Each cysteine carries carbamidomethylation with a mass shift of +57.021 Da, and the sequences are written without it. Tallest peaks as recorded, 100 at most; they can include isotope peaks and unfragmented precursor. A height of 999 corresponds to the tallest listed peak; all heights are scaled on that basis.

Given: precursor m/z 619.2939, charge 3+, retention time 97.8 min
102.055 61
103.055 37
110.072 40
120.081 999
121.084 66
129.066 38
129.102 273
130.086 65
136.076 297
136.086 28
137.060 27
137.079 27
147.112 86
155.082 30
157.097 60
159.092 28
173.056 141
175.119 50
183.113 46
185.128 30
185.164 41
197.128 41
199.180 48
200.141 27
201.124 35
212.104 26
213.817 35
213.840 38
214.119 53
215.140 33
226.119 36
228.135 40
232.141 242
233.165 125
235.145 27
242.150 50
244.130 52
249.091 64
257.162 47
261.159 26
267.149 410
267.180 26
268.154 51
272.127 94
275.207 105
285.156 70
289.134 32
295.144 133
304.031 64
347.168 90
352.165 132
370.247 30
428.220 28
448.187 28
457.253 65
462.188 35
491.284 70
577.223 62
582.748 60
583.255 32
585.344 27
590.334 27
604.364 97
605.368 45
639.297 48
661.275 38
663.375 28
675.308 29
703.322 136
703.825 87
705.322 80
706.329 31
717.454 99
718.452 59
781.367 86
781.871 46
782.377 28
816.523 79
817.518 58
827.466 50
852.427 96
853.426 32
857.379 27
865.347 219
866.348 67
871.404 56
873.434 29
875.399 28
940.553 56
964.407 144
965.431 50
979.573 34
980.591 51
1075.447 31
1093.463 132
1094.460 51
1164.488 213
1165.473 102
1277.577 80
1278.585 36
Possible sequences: {"FFGVGALAEVCKDDDGR": "almost certain, 99%"}
Elemental formula: C80H122N22O27S
Calculated mass: 1854.8570 Da
Cleavages seen: 14 of 16
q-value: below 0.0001
Peak annotations: immonium E (102.055); immonium F (120.081); immonium F isotope (121.084); internal GA (129.066); internal GV-CO (129.102); internal GV (157.097); internal DG (173.056); y1 (175.119); internal AL (185.128); internal GVG (214.119); internal VGA (228.135); y2 (232.141); internal GAL (242.150); internal KD (244.130); a2 (267.149); a2 isotope (268.154); internal GVGA (285.156); internal CK (289.134); b2 (295.144); y3 (347.168); b3 (352.165); y4 (462.188); y5 (577.223); y10++ (582.748); y10++ isotope (583.255); y11++ (639.297); y13++ (703.322); y13++ isotope (703.825); y6 (705.322); y6 isotope (706.329); y15++ (781.367); y15++ isotope (781.871); y15++ 2nd isotope (782.377); y7 (865.347); y7 isotope (866.348); y8 (964.407); y9-H2O (1075.447); y9 (1093.463); y9 isotope (1094.460); y10 (1164.488); y11 (1277.577); y11 isotope (1278.585)

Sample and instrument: The sample was sourced from Helicobacter cinaedi CCUG 18818 = ATCC BAA-847. Bacterial cells lysed in SDS/urea, reduced with DTT, alkylated with iodoacetamide, trypsin digested, StageTip desalted; nanoLC on 50 cm C18 column, Q Exactive HF-X DDA top-15 HCD; Mascot and X! Tandem search. Sample conditions: strain: ATCC BAA-847. Digestion of the proteins employed trypsin.